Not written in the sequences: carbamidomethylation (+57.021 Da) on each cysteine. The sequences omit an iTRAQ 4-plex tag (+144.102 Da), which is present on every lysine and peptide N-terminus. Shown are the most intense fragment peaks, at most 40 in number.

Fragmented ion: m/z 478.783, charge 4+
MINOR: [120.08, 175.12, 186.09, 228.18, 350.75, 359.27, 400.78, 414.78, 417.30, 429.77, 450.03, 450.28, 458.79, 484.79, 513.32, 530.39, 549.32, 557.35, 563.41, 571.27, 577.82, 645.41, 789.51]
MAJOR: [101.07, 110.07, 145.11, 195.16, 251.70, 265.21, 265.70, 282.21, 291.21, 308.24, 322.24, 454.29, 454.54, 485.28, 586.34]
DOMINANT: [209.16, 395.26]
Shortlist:
- KILGQQS(ph)PEKK | 0.99
Elemental formula: C71[13C]12H147N20[15N]4O24P
Monoisotopic mass: 1911.1042 Da
Explained intensity: 58%
Bonds covered: 8 of 10
Measured neutral mass: 1911.103 Da
Fragment ions: 101.07 -> imm Q, 145.11 -> cleaved tag, 186.09 -> internal-GQ, 209.16 -> b1++, 265.70 -> b2++, 282.21 -> y2++, 291.21 -> y1, 322.24 -> b3++, 350.75 -> b4++, 395.26 -> y4++, 414.78 -> b5++, 417.30 -> b1, 429.77 -> y5-H3PO4++, 454.29 -> parent-H3PO4++++, 454.54 -> parent-H3PO4++++ iso1, 513.32 -> b7-H3PO4++, 530.39 -> b2, 563.41 -> y2, 586.34 -> y8-H3PO4++, 789.51 -> y4

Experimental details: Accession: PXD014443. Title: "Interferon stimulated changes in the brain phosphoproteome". The sample comes from Mus musculus. Recorded for this sample: material: primary astrocytes; extract: singly phosphorylated peptides; fraction: 2. Enzyme: trypsin. Spectra were acquired on Q Exactive.